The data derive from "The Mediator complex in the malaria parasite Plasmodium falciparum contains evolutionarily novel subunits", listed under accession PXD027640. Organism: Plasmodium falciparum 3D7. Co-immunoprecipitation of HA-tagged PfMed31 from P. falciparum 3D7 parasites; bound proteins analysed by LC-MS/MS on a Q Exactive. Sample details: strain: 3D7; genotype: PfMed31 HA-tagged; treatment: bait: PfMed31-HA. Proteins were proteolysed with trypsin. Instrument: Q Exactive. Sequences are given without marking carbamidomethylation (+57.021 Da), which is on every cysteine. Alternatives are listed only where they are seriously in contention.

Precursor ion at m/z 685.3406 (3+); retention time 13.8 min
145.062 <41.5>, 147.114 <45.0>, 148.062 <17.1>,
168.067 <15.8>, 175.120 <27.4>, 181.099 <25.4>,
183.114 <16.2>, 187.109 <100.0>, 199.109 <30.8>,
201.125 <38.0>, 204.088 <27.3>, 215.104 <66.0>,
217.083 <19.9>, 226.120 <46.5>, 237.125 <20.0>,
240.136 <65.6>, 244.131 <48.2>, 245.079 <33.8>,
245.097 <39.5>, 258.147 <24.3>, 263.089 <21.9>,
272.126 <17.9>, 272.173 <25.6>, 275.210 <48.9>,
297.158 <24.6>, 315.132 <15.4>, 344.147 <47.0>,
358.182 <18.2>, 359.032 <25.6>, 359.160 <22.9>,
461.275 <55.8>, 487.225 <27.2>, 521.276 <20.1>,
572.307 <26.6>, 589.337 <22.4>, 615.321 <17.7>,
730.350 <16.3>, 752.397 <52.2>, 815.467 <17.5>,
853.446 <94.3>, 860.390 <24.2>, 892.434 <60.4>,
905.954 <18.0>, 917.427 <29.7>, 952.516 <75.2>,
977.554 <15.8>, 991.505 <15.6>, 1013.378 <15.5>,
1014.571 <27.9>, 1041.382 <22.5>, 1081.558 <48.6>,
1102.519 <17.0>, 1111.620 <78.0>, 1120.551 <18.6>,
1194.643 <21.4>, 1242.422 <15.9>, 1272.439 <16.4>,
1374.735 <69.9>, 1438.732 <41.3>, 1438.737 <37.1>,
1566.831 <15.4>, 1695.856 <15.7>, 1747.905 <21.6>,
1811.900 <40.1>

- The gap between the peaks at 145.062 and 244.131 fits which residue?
  The gap amounts to 99.069; the matching residue is valine (V) at residue mass 99.068.

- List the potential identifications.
  SGVDEKPM[Oxidation]IEVTYQGEKK
Match confidence: secure

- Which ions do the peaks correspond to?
  b2 145.062
y1 147.114
b3-18 226.120
b3 244.131
internal GVD 272.126
y2 275.210
internal QGE 315.132
internal VDE 344.147
internal PM[Oxidation]I 358.182
b4 359.160
y4 461.275
internal PM[Oxidation]IE 487.225
y5-17 572.307
y5 589.337
y6 752.397
y7 853.446
b8 860.390
y15^2 905.954
y8 952.516
y9 1081.558
b10 1102.519
y10 1194.643
y12-64 1374.735
y12 1438.732
y13 1566.831

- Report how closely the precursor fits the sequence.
  The error is -1.8 ppm relative to the theoretical m/z of 685.3419.

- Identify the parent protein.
  Heat shock 70 kDa protein (P11144), residues 107 to 124.